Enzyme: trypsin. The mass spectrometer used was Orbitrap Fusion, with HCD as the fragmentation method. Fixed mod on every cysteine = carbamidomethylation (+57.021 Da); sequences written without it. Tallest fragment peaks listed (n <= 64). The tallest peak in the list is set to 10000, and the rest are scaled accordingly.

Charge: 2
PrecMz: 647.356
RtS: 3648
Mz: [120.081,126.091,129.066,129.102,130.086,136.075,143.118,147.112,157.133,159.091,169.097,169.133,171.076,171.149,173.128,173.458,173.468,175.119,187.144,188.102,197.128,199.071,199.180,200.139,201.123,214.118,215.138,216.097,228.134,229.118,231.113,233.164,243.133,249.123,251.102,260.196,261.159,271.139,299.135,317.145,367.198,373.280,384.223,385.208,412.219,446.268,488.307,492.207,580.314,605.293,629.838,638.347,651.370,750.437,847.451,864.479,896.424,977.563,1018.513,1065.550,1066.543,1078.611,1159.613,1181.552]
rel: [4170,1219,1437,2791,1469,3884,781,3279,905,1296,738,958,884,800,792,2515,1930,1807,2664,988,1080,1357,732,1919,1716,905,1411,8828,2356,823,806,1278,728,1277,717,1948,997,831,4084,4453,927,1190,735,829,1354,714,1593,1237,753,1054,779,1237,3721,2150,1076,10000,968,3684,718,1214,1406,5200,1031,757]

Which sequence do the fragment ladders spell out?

The precursor appears at m/z 647.356 with charge 2+; its neutral mass is 1292.697 Da.

With water plus a proton (19.018) as the starting point, the y ladder from the C-terminus reads:
y1 147.112: +128.094 = K
y2 260.196: +113.084 = L/I
y3 373.280: +113.084 = L/I
y4 488.307: +115.027 = D
y5 651.370: +163.063 = Y
y6 750.437: +99.067 = V
y7 864.479: +114.042 = N
y8 977.563: +113.084 = L/I
y9 1078.611: +101.048 = T
End of the y ladder to MH+: 215.09 = a gap (could be N + T, or Q + S, in either order)

b series read N-terminus first; origin at a proton (1.007):
b2 216.097: +215.090 = a gap (could be N + T, or Q + S, in either order)
b3 317.145: +101.048 = T

Combined: {215.090}TLNVYDLLK. These steps give only the mass of each gap. L is written for L/I.

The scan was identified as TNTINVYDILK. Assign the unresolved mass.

- TN: calculated 215.091, observed 215.090
Peptide mass: 1292.698 Da (calculated).

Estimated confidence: 99%
Peak identities:
- y1, 147.112
- y2, 260.196
- y3, 373.280
- y4, 488.307
- y5, 651.370
- y6, 750.437
- y7, 864.479
- y8, 977.563
- y9, 1078.611
- b2, 216.097
- b3, 317.145
- y1-H2O, 129.102
- y1-NH3, 130.086
- y7-NH3, 847.451
- b2-NH3, 199.071
- b3-H2O, 299.135
- b4-H2O, 412.219
- a2, 188.102
- prec-H2O(2+), 638.347
- int. TI-CO, 187.144
- int. TI-H2O, 197.128
- int. IN-CO, 200.139
- int. DI-CO, 201.123
- int. NV, 214.118
- int. TI, 215.138
- int. IN, 228.134
- int. DI, 229.118
- int. NVYD, 492.207
- Y immonium, 136.075